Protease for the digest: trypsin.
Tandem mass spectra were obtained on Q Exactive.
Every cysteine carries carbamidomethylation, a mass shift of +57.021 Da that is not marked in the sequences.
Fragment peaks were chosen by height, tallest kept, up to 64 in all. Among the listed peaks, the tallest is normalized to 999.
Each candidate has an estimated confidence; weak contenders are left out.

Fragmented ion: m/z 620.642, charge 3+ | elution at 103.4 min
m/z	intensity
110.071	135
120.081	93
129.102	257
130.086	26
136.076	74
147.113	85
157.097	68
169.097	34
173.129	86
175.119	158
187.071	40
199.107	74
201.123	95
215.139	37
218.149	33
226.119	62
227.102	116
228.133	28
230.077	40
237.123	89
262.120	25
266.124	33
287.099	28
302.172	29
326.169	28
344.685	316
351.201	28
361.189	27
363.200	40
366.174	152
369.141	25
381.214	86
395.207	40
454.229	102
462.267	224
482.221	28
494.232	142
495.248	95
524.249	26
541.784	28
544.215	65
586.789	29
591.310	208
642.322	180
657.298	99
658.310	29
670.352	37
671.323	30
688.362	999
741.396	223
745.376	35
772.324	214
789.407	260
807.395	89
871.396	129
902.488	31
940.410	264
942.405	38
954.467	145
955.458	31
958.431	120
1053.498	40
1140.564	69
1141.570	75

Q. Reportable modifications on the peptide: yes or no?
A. None to report.

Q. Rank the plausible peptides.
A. DLHQYDVSITPEVTSR (prob. 99%)

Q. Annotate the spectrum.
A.
m/z 175.12: y1
m/z 363.20: y3
m/z 462.27: y4
m/z 591.31: y5
m/z 688.36: y6
m/z 344.69: y6^2+
m/z 789.41: y7
m/z 395.21: y7^2+
m/z 902.49: y8
m/z 366.17: b3
m/z 494.23: b4
m/z 657.30: b5
m/z 772.32: b6
m/z 871.40: b7
m/z 958.43: b8
m/z 586.79: b10^2+
m/z 670.35: y6-18
m/z 671.32: y6-17
m/z 807.40: y14-18^2+
m/z 940.41: b8-18
m/z 1053.50: b9-18
m/z 201.12: a2
m/z 199.11: int TP
m/z 215.14: int IT
m/z 227.10: int PE
m/z 266.12: int HQ
m/z 302.17: int SIT
m/z 326.17: int PEV
m/z 544.22: int HQYD
m/z 110.07: immonium H
m/z 136.08: immonium Y

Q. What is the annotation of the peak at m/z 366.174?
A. Peak m/z 366.174 -> b3: the first 3 residues (DLH), charge 1+.